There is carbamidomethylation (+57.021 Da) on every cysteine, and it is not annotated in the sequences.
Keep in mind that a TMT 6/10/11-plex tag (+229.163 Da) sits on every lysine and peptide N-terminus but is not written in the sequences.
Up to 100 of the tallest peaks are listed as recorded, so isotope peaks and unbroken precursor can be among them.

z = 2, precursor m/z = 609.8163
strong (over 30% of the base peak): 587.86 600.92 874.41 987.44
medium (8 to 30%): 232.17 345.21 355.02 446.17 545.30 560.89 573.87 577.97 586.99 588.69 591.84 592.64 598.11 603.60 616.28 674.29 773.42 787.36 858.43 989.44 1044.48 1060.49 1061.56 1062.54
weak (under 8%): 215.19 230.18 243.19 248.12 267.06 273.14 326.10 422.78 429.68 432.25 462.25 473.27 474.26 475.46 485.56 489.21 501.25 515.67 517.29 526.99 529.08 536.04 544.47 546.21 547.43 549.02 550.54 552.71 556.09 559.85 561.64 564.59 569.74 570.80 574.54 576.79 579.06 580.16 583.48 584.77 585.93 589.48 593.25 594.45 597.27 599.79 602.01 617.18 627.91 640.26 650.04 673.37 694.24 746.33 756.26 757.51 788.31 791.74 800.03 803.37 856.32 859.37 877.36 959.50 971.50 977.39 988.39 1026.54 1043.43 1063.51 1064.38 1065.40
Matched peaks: 232.17 y2 +GR, 432.25 y4 +AE, 674.29 y7 +AGN, 773.42 y8 +V, 874.41 y9 +T, 345.21 b1 +D, 446.17 b2 +T, 545.30 b3 +V, 616.28 b4 +A, 673.37 b5 +G, 787.36 b6 +N, 858.43 b7 +A, 987.44 b8 +E, 1044.48 b9 +G, 1026.54 b9-18, 517.29 a3, 600.92 prec-18^2, 617.18 b4 isotope, 788.31 b6 isotope, 859.37 b7 isotope, 988.39 b8 isotope
Leading candidate: DTVAGNAEGR
ID confidence: 0.99
Competing matches: nothing close
Modifications: only the fixed ones
Formula: C46[13C]4H84N15[15N]O19
Monoisotopic mass: 1217.6203 Da
Error: -1.9 ppm
Intensity explained: 48%
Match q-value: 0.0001
From protein: Multifunctional protein CAD (Cad, A0A8I5ZMM2)
Observed mass: 1217.618 Da
Order taken from the database: none

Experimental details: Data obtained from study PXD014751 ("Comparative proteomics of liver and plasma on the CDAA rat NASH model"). In terms of species, the sample is from Rattus norvegicus. Conditions of this sample: strain: Han Wistar (RjHan:WI); time: 12 weeks on diet; diet: CDAA and CSAA animals mixed in one TMT plex. Digest: trypsin. Acquisition: CID on Orbitrap Fusion Lumos. Fragments were measured at unit resolution, so match them within 0.5 m/z.